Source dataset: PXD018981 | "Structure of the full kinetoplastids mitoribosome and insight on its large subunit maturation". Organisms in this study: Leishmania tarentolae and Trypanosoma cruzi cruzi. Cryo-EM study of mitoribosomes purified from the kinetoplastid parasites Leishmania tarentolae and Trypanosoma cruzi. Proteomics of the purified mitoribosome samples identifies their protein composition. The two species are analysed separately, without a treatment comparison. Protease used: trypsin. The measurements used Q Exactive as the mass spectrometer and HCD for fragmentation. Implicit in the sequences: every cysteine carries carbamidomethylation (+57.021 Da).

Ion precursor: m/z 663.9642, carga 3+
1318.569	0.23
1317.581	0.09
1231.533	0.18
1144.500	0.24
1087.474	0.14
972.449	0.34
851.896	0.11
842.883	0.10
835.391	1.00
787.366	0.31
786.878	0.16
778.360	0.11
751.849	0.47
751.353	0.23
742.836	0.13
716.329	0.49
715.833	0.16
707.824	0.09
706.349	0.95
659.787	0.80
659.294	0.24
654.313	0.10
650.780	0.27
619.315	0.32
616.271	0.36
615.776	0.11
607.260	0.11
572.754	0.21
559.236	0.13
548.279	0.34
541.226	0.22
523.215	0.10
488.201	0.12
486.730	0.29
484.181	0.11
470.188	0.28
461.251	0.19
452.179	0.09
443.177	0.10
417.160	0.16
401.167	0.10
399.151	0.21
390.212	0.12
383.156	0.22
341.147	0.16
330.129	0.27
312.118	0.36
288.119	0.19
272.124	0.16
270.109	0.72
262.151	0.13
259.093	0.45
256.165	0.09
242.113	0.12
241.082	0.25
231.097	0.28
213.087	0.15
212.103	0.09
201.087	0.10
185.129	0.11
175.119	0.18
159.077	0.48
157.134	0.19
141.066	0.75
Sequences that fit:
  GTEEAALSSGN(deam)HESASAQSR (99%)
Modifications: deamidation on N11
Calculated monoisotopic mass: 1988.8672 Da
Precursor mass error: +1.8 ppm
Explained intensity: 87%
Bonds covered: 18 of 19
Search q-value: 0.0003
Observed mass: 1988.871 Da
Order not shown by the fragments: G1-T2
Peak assignments:
  141.066 b2-18
  157.134 int. AL-28
  159.077 b2
  175.119 y1
  185.129 int. AL
  201.087 int. EA
  213.087 int. TE-18
  231.097 int. TE
  241.082 int. EE-18
  256.165 int. AAL
  259.093 int. EE
  262.151 y2
  270.109 b3-18
  272.124 int. EAA
  288.119 b3
  312.118 int. EEA-18
  330.129 int. EEA
  390.212 y3
  399.151 b4-18
  401.167 int. EEAA
  417.160 b4
  461.251 y4
  470.188 b5-18
  486.730 y9^2+
  488.201 b5
  541.226 b6-18
  548.279 y5
  559.236 b6
  572.754 y11^2+
  607.260 y12-18^2+
  616.271 y12^2+
  619.315 y6
  650.780 y13-18^2+
  654.313 b7-18
  659.787 y13^2+
  706.349 y7
  716.329 y14^2+
  742.836 y15-18^2+
  751.849 y15^2+
  778.360 y16-18^2+
  787.366 y16^2+
  835.391 y8
  842.883 y17-18^2+
  851.896 y17^2+
  972.449 y9
  1087.474 y10
  1144.500 y11
  1231.533 y12
  1318.569 y13